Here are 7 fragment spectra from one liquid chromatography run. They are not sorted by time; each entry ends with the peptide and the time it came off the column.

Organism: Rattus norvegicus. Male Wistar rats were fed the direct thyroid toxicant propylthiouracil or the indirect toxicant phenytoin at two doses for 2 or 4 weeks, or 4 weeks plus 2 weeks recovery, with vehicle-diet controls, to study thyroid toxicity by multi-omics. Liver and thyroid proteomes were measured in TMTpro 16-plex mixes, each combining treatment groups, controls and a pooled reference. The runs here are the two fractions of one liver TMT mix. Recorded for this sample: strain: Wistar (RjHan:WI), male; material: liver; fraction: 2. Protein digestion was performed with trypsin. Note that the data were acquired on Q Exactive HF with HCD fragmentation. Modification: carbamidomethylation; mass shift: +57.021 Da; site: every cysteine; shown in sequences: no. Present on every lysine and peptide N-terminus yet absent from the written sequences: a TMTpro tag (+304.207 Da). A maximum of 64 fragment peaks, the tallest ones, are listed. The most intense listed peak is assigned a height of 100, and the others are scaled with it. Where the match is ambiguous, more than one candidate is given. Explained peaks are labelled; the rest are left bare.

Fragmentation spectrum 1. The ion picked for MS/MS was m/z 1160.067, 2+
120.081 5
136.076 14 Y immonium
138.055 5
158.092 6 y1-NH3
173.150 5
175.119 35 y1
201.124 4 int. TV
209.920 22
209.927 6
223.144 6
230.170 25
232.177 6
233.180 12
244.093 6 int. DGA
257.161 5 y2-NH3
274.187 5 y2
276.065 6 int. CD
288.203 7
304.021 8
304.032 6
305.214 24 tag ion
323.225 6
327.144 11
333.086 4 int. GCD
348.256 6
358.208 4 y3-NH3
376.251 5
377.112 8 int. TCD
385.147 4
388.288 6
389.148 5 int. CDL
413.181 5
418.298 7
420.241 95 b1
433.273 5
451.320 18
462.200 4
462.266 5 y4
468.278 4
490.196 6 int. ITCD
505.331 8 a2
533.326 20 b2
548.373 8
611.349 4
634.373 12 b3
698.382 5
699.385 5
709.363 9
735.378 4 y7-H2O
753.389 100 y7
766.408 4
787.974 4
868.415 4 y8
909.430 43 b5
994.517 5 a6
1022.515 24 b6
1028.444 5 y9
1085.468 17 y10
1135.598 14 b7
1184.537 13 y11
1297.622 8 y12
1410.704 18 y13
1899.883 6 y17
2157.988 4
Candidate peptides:
  DITCDLIVGCDGAYSTVR (prob. 99%)
tR = 88.0 min

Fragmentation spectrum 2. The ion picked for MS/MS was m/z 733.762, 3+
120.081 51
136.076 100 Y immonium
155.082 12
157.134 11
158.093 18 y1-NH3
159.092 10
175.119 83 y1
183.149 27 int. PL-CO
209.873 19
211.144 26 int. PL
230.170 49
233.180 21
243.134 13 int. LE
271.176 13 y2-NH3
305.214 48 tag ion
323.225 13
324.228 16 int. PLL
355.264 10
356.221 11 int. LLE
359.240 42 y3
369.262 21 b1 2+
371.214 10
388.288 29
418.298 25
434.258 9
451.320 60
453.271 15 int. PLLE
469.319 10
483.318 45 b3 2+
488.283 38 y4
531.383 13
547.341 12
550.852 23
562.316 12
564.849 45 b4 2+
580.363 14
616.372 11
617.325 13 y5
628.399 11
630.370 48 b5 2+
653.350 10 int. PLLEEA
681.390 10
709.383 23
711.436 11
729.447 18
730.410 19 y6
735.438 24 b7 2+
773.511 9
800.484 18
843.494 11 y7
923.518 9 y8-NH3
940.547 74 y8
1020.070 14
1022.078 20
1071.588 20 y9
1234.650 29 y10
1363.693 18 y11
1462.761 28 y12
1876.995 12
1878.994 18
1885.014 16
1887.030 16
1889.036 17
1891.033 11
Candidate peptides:
  KVEYMPLLEEALR (prob. 99%)
tR = 99.3 min

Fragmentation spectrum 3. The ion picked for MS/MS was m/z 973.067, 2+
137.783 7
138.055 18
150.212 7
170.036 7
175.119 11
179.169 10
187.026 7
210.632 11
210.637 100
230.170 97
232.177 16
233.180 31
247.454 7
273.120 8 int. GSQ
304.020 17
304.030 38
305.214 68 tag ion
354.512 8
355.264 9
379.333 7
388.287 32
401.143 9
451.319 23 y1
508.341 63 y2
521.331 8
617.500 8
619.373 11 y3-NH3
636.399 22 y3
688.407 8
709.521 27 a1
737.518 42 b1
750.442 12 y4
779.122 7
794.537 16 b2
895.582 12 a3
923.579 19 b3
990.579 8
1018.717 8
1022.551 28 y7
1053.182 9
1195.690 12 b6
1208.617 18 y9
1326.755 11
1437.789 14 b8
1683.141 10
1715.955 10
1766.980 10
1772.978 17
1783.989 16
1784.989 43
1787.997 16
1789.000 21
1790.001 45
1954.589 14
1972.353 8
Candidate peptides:
  KGEGSQNQGK (prob. 99%)
tR = 30.4 min

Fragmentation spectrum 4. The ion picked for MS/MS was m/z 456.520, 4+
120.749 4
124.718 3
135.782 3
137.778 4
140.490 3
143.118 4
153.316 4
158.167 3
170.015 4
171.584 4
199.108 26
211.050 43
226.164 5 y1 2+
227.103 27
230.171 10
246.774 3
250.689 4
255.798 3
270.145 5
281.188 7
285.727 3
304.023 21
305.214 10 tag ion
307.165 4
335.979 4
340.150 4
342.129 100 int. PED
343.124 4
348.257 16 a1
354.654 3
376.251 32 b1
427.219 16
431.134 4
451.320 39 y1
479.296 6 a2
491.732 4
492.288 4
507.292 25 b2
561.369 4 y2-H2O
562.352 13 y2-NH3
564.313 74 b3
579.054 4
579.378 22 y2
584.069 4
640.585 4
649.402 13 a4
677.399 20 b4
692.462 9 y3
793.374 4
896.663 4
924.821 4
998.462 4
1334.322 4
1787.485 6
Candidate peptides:
  AMGLPEDLIQK (prob. 99%)
tR = 90.0 min

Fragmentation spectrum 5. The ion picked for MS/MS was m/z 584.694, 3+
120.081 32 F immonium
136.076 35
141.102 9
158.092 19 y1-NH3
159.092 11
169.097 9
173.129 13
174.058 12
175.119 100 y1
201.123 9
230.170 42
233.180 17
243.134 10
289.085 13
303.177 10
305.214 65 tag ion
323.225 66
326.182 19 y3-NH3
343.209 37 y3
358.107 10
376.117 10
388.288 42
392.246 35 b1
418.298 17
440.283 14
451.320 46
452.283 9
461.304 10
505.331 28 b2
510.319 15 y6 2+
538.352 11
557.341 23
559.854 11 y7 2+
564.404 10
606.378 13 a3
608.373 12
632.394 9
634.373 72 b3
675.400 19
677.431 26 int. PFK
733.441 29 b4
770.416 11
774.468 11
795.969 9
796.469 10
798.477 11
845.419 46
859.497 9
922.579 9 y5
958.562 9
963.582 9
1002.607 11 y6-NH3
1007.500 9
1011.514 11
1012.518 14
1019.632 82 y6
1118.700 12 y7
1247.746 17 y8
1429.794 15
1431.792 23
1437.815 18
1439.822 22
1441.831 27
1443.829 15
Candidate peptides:
  SIEVPFKPAR (prob. 99%)
tR = 66.2 min

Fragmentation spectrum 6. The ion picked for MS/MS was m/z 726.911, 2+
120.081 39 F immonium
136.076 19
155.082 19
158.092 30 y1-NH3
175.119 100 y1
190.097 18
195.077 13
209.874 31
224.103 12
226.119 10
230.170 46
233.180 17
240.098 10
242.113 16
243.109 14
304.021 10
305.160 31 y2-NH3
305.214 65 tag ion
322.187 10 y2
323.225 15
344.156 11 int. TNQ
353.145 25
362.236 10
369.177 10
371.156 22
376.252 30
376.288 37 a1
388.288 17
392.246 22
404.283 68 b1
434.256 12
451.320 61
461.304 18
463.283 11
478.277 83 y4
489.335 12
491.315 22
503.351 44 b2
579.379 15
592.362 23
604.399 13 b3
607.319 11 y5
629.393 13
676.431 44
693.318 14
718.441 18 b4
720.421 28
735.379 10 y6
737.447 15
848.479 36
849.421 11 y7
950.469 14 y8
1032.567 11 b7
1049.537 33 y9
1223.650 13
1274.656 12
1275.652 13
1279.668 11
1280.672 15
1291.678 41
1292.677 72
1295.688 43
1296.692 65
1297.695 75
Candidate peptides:
  VVTNQEGVFR (prob. 99%)
tR = 57.3 min

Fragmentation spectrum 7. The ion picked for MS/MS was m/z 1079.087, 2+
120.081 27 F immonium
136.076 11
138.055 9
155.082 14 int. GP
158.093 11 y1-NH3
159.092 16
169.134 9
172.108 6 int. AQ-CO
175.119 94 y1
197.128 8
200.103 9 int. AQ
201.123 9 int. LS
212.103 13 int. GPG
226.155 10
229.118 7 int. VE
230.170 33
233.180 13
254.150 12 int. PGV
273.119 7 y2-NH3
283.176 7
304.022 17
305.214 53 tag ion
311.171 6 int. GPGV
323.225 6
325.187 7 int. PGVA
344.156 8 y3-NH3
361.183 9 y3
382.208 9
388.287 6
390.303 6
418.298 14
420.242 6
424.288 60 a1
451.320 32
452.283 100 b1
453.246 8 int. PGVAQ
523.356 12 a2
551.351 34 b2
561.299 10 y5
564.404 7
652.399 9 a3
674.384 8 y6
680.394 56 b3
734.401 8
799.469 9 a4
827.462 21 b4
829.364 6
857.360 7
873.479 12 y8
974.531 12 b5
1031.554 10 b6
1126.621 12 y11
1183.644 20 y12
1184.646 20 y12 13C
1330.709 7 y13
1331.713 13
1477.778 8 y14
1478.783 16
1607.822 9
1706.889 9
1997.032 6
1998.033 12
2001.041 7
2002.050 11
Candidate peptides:
  FVEFFGPGVAQLSIADR (prob. 99%)
tR = 112.0 min